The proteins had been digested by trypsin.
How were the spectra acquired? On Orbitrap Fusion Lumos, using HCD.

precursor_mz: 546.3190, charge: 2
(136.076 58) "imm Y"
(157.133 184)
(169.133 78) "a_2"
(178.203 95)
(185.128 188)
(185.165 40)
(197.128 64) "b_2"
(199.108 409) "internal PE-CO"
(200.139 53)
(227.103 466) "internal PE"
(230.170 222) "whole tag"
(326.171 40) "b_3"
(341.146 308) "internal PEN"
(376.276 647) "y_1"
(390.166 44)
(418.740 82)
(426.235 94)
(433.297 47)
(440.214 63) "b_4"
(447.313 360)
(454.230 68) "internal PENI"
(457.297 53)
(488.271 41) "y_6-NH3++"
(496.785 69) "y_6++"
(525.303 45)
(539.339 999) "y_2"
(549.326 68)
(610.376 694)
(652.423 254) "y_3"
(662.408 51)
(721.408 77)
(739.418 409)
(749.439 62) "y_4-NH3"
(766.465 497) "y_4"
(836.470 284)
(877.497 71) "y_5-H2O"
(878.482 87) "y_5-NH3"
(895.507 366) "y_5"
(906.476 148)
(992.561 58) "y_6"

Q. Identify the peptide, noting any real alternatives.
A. VPENIYK[TMT6plex]
Probability: 99%

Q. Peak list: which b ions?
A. b2, b3 and b4.

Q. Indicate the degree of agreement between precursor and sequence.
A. The theoretical value, m/z 546.3186, yields a relative error of +0.8 ppm.

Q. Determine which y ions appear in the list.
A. y1, y2, y3, y4, y5 and y6.